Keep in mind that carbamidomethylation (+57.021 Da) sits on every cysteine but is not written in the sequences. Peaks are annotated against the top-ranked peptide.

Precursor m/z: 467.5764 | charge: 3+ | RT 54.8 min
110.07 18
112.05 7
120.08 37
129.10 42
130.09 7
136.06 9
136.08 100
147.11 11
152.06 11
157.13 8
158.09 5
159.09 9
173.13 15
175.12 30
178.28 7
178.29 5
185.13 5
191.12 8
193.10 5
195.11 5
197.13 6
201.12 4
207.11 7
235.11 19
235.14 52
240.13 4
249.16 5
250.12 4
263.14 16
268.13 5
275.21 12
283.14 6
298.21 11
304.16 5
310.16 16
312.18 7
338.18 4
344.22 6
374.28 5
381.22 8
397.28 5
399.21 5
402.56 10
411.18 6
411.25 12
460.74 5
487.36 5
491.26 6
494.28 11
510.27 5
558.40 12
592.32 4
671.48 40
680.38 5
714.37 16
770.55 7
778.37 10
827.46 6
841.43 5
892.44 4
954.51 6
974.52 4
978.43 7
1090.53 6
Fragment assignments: 175.12 y1 +R; 312.18 y2 +H; 411.25 y3 +V; 778.37 y6 +GYM(+15.99); 510.27 b4; 680.38 b6 +LG; 158.09 y1-NH3; 494.28 y4-CH4SO; 714.37 y6-CH4SO; 827.46 y7-CH4SO; 974.52 y8-CH4SO; 110.07 immonium H; 120.08 immonium F; 136.08 immonium Y
First choice: KAYFLGYM(+15.99)VHR, confident, 99%
PTMs: oxidation on M8; Formula: C66H97N17O15S; Monoisotopic mass: 1399.7071 Da; Error: +0.2 ppm; Species: Mus musculus; Order taken from the database: K1-F4, Y7-M8

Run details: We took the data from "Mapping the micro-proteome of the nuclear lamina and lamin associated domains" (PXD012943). Biological source: Mus musculus. The peptides result from digestion with trypsin. Instrument: LTQ Orbitrap, HCD.